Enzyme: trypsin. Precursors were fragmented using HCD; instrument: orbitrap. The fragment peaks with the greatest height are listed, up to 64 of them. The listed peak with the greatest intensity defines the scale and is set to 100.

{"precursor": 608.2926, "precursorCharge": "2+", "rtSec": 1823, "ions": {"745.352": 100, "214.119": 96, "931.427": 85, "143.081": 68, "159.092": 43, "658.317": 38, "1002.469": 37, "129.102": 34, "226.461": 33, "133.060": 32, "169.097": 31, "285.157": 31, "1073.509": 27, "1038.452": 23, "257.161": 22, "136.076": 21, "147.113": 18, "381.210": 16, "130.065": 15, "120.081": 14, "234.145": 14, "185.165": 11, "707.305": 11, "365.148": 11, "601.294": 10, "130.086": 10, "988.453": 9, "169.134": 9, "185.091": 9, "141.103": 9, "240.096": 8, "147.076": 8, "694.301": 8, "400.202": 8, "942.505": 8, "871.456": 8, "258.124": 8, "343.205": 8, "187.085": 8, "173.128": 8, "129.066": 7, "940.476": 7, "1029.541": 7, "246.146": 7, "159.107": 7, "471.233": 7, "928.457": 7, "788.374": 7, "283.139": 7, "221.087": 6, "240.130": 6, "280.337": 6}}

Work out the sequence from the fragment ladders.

Charge 2+ and m/z 608.2926 put the neutral mass of the precursor at 1214.571 Da.

y ions read from the C-terminal end; the starting point is water plus a proton (19.018):
y1 147.113: +128.095 = K
y2 234.145: +87.032 = S
y3 381.210: +147.065 = F
y5 601.294: +220.084 = a gap that fits G + Y (order open)
y6 658.317: +57.023 = G
y7 745.352: +87.035 = S
y8 931.427: +186.075 = W
y9 1002.469: +71.042 = A
y10 1073.509: +71.040 = A
Spacing between the final y ion and MH+: 142.07 = possibly A + A

b ladder as read from the N-terminus, with a proton (1.007) as the base:
b2 143.081: +142.074 = possibly A + A
b3 214.119: +71.038 = A
b4 285.157: +71.038 = A
b5 471.233: +186.076 = W

These steps get as far as <142.074>AAWSG<220.084>FSK, leaving the gaps open.

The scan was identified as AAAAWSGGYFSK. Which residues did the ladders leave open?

142.074: AA, 142.074 by calculation
220.084: GY, 220.085 by calculation
Peptide mass: 1214.572 Da (calculated).

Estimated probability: 0.99
Peak assignments: 120.081 is F immonium, 129.102 is y1-H2O, 130.086 is y1-NH3, 136.076 is Y immonium, 143.081 is b2, 147.113 is y1, 159.092 is W immonium, 214.119 is b3, 234.145 is y2, 257.161 is a4, 258.124 is internal AW, 285.157 is b4, 365.148 is internal SGGY, 381.210 is y3, 471.233 is b5, 601.294 is y5, 658.317 is y6, 745.352 is y7, 931.427 is y8, 1002.469 is y9, 1073.509 is y10